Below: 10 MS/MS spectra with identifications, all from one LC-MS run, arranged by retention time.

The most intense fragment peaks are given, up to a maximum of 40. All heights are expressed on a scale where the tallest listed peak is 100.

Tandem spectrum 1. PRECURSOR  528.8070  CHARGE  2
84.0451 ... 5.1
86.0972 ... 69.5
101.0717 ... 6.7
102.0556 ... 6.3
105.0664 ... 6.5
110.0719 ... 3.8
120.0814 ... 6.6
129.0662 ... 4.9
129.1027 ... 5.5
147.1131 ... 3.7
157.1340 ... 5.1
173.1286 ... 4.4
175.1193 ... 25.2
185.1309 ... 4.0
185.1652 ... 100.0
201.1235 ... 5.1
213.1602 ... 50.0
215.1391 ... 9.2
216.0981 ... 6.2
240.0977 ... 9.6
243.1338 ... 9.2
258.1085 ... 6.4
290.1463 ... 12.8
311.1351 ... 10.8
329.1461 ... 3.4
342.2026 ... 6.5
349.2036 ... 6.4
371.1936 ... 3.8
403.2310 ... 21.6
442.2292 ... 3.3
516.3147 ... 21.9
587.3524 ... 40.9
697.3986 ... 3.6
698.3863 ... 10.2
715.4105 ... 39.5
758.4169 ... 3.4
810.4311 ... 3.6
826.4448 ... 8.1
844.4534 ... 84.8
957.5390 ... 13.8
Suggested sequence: VLEQALIDR, probability 0.99
Interpreted peaks: 175.1193 is y1 | 290.1463 is y2 | 403.2310 is y3 | 516.3147 is y4 | 587.3524 is y5 | 715.4105 is y6 | 844.4534 is y7 | 957.5390 is y8 | 213.1602 is b2 | 342.2026 is b3 | 697.3986 is y6-H2O | 698.3863 is y6-NH3 | 349.2036 is y6-H2O 2+ | 826.4448 is y7-H2O | 185.1652 is a2 | 157.1340 is AL-CO internal | 185.1309 is AL internal | 215.1391 is LE-CO internal | 240.0977 is EQ-H2O internal | 243.1338 is LE internal | 258.1085 is EQ internal | 311.1351 is EQA-H2O internal | 329.1461 is EQA internal | 371.1936 is LEQ internal | 442.2292 is LEQA internal | 84.0451 is immonium E-H2O | 86.0972 is immonium L/I | 101.0717 is immonium Q | 102.0556 is immonium E

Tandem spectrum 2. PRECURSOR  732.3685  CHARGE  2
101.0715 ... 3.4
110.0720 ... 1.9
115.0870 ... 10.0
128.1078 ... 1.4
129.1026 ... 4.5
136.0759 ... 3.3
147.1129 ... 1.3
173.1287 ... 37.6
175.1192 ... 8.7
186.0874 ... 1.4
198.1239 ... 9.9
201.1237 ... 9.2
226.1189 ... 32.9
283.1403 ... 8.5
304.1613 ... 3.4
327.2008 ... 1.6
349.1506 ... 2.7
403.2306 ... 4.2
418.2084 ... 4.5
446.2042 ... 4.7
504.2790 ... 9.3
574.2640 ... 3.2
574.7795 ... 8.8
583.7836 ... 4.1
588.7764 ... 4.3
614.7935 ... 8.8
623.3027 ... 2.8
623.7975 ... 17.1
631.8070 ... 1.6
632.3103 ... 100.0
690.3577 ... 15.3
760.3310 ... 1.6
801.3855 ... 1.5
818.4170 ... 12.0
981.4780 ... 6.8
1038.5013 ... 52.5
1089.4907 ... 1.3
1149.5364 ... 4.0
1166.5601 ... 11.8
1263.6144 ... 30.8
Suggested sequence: TVPQGYQWTVER, probability 0.99
Interpreted peaks: 175.1192 is y1 | 304.1613 is y2 | 403.2306 is y3 | 504.2790 is y4 | 690.3577 is y5 | 818.4170 is y6 | 981.4780 is y7 | 1038.5013 is y8 | 1166.5601 is y9 | 583.7836 is y9 2+ | 1263.6144 is y10 | 632.3103 is y10 2+ | 201.1237 is b2 | 801.3855 is y6-NH3 | 1149.5364 is y9-NH3 | 574.7795 is y9-H2O 2+ | 623.3027 is y10-H2O 2+ | 623.7975 is y10-NH3 2+ | 173.1287 is a2 | 186.0874 is QG internal | 198.1239 is PQ-CO internal | 226.1189 is PQ internal | 283.1403 is PQG internal | 349.1506 is QGY internal | 446.2042 is PQGY internal | 574.2640 is PQGYQ internal | 101.0715 is immonium Q | 136.0759 is immonium Y

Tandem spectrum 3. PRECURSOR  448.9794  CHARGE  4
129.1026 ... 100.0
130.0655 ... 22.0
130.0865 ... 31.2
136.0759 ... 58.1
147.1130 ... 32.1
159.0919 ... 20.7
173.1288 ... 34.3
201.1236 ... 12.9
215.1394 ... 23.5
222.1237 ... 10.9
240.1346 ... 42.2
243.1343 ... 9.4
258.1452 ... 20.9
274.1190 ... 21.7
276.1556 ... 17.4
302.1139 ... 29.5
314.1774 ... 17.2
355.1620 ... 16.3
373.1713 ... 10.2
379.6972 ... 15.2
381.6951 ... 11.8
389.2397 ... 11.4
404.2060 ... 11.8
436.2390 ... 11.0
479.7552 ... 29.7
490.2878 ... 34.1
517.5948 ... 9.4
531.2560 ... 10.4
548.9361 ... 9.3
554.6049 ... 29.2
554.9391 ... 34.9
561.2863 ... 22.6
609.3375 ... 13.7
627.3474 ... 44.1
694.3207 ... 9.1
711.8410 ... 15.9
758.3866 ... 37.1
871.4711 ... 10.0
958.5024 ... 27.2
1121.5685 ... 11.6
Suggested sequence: IEKDWYSLMHTIEK, probability 0.99
Interpreted peaks: 147.1130 is y1 | 276.1556 is y2 | 389.2397 is y3 | 490.2878 is y4 | 627.3474 is y5 | 314.1774 is y5 2+ | 758.3866 is y6 | 379.6972 is y6 2+ | 871.4711 is y7 | 436.2390 is y7 2+ | 958.5024 is y8 | 479.7552 is y8 2+ | 1121.5685 is y9 | 561.2863 is y9 2+ | 711.8410 is y11 2+ | 517.5948 is y12 3+ | 243.1343 is b2 | 129.1026 is y1-H2O | 130.0865 is y1-NH3 | 258.1452 is y2-H2O | 609.3375 is y5-H2O | 694.3207 is b11-NH3 2+ | 215.1394 is a2 | 173.1288 is SL-CO internal | 201.1236 is SL internal | 274.1190 is DW-CO internal | 302.1139 is DW internal | 355.1620 is EKD-H2O internal | 373.1713 is EKD internal | 136.0759 is immonium Y | 159.0919 is immonium W

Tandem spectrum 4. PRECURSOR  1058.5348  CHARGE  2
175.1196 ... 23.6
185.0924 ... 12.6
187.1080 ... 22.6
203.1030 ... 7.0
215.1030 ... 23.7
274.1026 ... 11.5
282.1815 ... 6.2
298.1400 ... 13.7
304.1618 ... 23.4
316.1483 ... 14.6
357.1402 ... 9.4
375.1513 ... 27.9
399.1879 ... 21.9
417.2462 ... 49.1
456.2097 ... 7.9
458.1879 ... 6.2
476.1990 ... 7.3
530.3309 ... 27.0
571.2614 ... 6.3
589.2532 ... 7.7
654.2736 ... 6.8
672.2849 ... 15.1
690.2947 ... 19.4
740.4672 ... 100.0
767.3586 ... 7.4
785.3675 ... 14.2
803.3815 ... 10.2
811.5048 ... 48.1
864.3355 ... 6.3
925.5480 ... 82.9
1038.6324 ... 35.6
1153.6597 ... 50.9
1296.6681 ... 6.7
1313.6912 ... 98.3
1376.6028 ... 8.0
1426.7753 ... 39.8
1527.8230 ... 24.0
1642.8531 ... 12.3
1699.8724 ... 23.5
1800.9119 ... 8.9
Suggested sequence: DVTTGDTLC[+57.0215]DINAPIILER, probability 0.99
Interpreted peaks: 175.1196 is y1 | 304.1618 is y2 | 417.2462 is y3 | 530.3309 is y4 | 740.4672 is y6 | 811.5048 is y7 | 925.5480 is y8 | 1038.6324 is y9 | 1153.6597 is y10 | 1313.6912 is y11 | 1426.7753 is y12 | 1527.8230 is y13 | 1642.8531 is y14 | 1800.9119 is y16 | 215.1030 is b2 | 316.1483 is b3 | 589.2532 is b6 | 690.2947 is b7 | 803.3815 is b8 | 1376.6028 is b13 | 1296.6681 is y11-NH3 | 298.1400 is b3-H2O | 399.1879 is b4-H2O | 456.2097 is b5-H2O | 672.2849 is b7-H2O | 785.3675 is b8-H2O | 187.1080 is a2 | 185.0924 is TT-H2O internal | 203.1030 is TT internal | 274.1026 is TGD internal | 282.1815 is API internal | 375.1513 is TTGD internal

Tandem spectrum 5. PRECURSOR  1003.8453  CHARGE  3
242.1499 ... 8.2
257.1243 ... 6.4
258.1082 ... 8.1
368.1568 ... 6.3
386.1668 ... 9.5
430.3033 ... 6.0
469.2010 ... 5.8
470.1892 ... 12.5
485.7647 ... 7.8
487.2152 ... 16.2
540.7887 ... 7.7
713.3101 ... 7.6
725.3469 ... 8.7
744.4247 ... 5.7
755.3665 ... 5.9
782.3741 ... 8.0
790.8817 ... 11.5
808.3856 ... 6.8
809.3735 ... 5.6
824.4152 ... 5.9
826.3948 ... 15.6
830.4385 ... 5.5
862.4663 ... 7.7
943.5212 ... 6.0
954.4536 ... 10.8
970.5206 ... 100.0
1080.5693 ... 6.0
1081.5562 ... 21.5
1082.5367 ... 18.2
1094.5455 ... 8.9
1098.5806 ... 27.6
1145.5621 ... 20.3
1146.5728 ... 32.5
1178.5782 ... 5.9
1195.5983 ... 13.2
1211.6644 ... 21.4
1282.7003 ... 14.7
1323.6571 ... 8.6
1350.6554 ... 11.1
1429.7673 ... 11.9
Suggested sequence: QAADTPEIQQLQQEFAIQPENAELAVK, probability 0.99
Interpreted peaks: 430.3033 is y4 | 744.4247 is y7 | 970.5206 is y9 | 485.7647 is y9 2+ | 1098.5806 is y10 | 1211.6644 is y11 | 1282.7003 is y12 | 1429.7673 is y13 | 386.1668 is b4 | 487.2152 is b5 | 713.3101 is b7 | 826.3948 is b8 | 954.4536 is b9 | 1195.5983 is b11 | 1323.6571 is b12 | 1080.5693 is y10-H2O | 1081.5562 is y10-NH3 | 540.7887 is y10-H2O 2+ | 368.1568 is b4-H2O | 469.2010 is b5-H2O | 470.1892 is b5-NH3 | 808.3856 is b8-H2O | 809.3735 is b8-NH3 | 1178.5782 is b11-NH3 | 242.1499 is IQ internal | 257.1243 is QQ internal | 258.1082 is QE internal

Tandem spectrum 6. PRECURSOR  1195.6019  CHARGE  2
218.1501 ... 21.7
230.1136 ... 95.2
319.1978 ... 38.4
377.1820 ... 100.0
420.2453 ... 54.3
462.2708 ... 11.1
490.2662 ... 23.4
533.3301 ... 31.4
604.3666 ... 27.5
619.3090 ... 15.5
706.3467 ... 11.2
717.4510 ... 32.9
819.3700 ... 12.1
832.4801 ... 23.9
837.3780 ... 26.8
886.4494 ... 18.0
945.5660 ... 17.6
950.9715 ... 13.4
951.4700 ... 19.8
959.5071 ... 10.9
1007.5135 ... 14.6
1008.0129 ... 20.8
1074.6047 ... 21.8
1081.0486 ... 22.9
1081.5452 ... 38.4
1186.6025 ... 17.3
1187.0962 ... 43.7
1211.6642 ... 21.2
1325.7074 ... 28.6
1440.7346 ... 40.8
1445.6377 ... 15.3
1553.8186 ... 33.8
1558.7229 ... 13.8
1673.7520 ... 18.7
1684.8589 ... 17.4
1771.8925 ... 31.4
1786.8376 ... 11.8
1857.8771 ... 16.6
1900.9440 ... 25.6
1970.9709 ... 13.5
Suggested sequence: TQFIESMLDNHEIDLALTTAK, probability 0.99
Interpreted peaks: 218.1501 is y2 | 319.1978 is y3 | 420.2453 is y4 | 533.3301 is y5 | 604.3666 is y6 | 717.4510 is y7 | 832.4801 is y8 | 945.5660 is y9 | 1074.6047 is y10 | 1211.6642 is y11 | 1325.7074 is y12 | 1440.7346 is y13 | 1553.8186 is y14 | 1684.8589 is y15 | 1771.8925 is y16 | 886.4494 is y16 2+ | 1900.9440 is y17 | 950.9715 is y17 2+ | 1007.5135 is y18 2+ | 1081.0486 is y19 2+ | 230.1136 is b2 | 377.1820 is b3 | 490.2662 is b4 | 619.3090 is b5 | 706.3467 is b6 | 837.3780 is b7 | 1445.6377 is b12 | 1558.7229 is b13 | 1673.7520 is b14 | 1786.8376 is b15 | 1857.8771 is b16 | 1970.9709 is b17 | 819.3700 is b7-H2O | 462.2708 is a4 | 1186.6025 is parent-H2O 2+ | 1187.0962 is parent-NH3 2+ | 951.4700 is y17 2+ M+1 | 1008.0129 is y18 2+ M+1 | 1081.5452 is y19 2+ M+1

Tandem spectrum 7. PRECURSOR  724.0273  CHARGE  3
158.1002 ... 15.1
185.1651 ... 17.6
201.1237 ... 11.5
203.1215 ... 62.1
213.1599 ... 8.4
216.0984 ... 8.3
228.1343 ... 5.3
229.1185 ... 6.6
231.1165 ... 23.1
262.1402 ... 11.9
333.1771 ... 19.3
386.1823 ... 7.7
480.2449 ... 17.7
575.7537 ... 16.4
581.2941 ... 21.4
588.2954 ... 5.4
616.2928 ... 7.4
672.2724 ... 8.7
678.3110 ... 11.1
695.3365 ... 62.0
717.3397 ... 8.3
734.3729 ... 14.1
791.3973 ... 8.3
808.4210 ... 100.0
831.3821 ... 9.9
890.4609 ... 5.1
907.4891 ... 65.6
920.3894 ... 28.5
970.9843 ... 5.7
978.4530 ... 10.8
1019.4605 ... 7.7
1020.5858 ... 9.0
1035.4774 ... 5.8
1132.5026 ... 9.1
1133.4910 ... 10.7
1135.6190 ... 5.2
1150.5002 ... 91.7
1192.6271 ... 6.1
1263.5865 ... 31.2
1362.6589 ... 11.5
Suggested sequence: MVTFHTNFGDIVINTFADK, probability 0.99
Interpreted peaks: 262.1402 is y2 | 333.1771 is y3 | 480.2449 is y4 | 581.2941 is y5 | 695.3365 is y6 | 808.4210 is y7 | 907.4891 is y8 | 1192.6271 is y11 | 231.1165 is b2 | 616.2928 is b5 | 717.3397 is b6 | 831.3821 is b7 | 978.4530 is b8 | 1035.4774 is b9 | 1150.5002 is b10 | 575.7537 is b10 2+ | 1263.5865 is b11 | 1362.6589 is b12 | 678.3110 is y6-NH3 | 791.3973 is y7-NH3 | 890.4609 is y8-NH3 | 203.1215 is a2 | 588.2954 is a5 | 185.1651 is IV-CO internal | 201.1237 is VT internal | 213.1599 is IV internal | 216.0984 is TN internal | 228.1343 is IN internal | 229.1185 is DI internal | 386.1823 is TFH internal

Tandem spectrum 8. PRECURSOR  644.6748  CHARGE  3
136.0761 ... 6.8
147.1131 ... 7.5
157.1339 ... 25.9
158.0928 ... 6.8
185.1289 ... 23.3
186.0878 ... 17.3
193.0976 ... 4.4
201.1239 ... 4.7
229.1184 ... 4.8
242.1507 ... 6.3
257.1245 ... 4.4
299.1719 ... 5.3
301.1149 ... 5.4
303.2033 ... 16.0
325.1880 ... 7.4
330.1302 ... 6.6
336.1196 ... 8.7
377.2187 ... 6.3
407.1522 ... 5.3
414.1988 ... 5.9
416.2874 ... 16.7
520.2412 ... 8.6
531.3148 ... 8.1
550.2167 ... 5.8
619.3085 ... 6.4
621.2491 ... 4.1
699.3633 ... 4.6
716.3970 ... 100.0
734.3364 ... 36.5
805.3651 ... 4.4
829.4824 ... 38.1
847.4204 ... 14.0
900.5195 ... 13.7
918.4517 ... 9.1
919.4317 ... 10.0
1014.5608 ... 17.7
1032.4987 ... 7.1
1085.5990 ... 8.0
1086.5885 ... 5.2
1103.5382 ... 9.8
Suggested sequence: LAGYDVDIANAIANDLGVK, probability 0.99
Interpreted peaks: 147.1131 is y1 | 303.2033 is y3 | 416.2874 is y4 | 531.3148 is y5 | 716.3970 is y7 | 829.4824 is y8 | 900.5195 is y9 | 1014.5608 is y10 | 1085.5990 is y11 | 185.1289 is b2 | 242.1507 is b3 | 520.2412 is b5 | 619.3085 is b6 | 734.3364 is b7 | 847.4204 is b8 | 918.4517 is b9 | 1032.4987 is b10 | 1103.5382 is b11 | 699.3633 is y7-NH3 | 157.1339 is a2 | 158.0928 is AN-CO internal | 186.0878 is AN internal | 201.1239 is DI-CO internal | 229.1184 is DI internal | 257.1245 is ANA internal | 299.1719 is IAN internal | 301.1149 is AND internal | 330.1302 is DVD internal | 336.1196 is GYD internal | 407.1522 is AGYD internal | 414.1988 is DIAN internal | 136.0761 is immonium Y | 1086.5885 is y11 M+1

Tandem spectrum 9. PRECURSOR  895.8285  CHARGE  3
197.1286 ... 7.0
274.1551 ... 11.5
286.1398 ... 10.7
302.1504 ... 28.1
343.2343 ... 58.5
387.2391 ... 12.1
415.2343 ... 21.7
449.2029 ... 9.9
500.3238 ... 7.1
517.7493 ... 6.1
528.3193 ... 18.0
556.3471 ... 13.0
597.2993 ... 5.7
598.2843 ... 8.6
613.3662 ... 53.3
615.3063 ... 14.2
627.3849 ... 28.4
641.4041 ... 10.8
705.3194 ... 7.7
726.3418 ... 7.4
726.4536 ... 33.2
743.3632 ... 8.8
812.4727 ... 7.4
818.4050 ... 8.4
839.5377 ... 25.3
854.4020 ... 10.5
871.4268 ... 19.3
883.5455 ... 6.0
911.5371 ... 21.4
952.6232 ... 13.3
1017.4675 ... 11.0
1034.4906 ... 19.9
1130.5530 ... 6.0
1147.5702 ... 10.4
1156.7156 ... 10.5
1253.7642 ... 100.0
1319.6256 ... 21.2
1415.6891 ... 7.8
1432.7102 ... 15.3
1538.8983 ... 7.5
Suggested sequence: TAQSNLGAQYLGDIPGFLLLGGGVPVK, probability 0.99
Interpreted peaks: 343.2343 is y3 | 556.3471 is y6 | 613.3662 is y7 | 726.4536 is y8 | 839.5377 is y9 | 952.6232 is y10 | 1156.7156 is y12 | 1253.7642 is y13 | 627.3849 is y13 2+ | 1538.8983 is y16 | 615.3063 is b6 | 743.3632 is b8 | 871.4268 is b9 | 1034.4906 is b10 | 1147.5702 is b11 | 1319.6256 is b13 | 1432.7102 is b14 | 597.2993 is b6-H2O | 598.2843 is b6-NH3 | 726.3418 is b8-NH3 | 854.4020 is b9-NH3 | 1017.4675 is b10-NH3 | 1130.5530 is b11-NH3 | 1415.6891 is b14-NH3 | 197.1286 is VP internal | 286.1398 is LGD internal | 302.1504 is PGF internal | 415.2343 is IPGF internal | 449.2029 is YLGD internal | 528.3193 is PGFLL internal | 641.4041 is PGFLLL internal

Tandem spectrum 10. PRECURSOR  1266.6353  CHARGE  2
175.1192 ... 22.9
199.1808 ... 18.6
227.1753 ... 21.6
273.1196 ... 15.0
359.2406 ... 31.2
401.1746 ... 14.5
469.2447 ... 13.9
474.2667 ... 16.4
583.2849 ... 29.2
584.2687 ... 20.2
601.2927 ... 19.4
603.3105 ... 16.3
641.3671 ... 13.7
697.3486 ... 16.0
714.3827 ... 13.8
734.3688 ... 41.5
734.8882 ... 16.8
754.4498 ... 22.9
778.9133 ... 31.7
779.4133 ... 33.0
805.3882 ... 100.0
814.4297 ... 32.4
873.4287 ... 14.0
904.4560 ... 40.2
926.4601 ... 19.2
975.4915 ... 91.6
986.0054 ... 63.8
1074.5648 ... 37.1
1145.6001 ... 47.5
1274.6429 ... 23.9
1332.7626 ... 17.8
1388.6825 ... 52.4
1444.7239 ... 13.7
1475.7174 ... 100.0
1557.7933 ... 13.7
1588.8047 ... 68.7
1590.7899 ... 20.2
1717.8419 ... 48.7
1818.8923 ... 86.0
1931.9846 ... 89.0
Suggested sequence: ASGANSILTELSNEAVAVAMEDALR, probability 0.99
Interpreted peaks: 175.1192 is y1 | 359.2406 is y3 | 474.2667 is y4 | 603.3105 is y5 | 805.3882 is y7 | 904.4560 is y8 | 975.4915 is y9 | 1074.5648 is y10 | 1145.6001 is y11 | 1274.6429 is y12 | 1388.6825 is y13 | 1475.7174 is y14 | 1588.8047 is y15 | 1717.8419 is y16 | 1818.8923 is y17 | 1931.9846 is y18 | 401.1746 is b5 | 601.2927 is b7 | 714.3827 is b8 | 1557.7933 is b16 | 583.2849 is b7-H2O | 584.2687 is b7-NH3 | 697.3486 is b8-NH3 | 926.4601 is b10-H2O | 199.1808 is IL-CO internal | 227.1753 is IL internal | 273.1196 is ANS internal

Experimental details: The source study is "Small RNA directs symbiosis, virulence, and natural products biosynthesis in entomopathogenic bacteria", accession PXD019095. Sample from Photorhabdus laumondii. Protease for the digest: trypsin. For these measurements the instrument was Q Exactive.